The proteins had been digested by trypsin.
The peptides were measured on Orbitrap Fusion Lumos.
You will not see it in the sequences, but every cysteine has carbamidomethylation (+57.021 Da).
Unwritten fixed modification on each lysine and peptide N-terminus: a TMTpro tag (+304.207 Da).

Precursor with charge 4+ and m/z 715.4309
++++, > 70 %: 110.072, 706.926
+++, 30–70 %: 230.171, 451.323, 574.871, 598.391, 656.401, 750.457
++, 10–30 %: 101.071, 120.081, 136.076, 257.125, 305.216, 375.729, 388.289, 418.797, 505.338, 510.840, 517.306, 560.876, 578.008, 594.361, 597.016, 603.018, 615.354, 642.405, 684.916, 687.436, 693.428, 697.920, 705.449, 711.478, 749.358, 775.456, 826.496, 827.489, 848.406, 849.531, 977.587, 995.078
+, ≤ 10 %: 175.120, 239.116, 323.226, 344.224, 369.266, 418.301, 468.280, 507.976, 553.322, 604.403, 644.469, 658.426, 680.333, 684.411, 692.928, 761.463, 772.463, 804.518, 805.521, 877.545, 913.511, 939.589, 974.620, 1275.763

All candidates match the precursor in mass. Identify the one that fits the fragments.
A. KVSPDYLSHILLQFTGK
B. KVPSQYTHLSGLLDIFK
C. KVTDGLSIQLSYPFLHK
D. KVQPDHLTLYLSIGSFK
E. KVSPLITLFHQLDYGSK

Option B. For the b and y ions, the match counts are 4 for A, 14 for B, 6 for C, 4 for D and 5 for E.

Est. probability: 0.99
Peak annotations:
- immonium H, 110.072
- b7++, 706.926
- y1+, 451.323
- y2+, 598.391
- b6++, 656.401
- b5++, 574.871
- b7-H2O++, 697.920
- b2++, 418.797
- immonium Y, 136.076
- y4+, 826.496
- b11+++, 603.018
- immonium F, 120.081
- b8+++, 517.306
- y3+, 711.478
- intact tag, 305.216
- immonium Q, 101.071
- b8++, 775.456
- b4++, 510.840
- int. TH, 239.116
- y5+, 939.589
- b1++, 369.266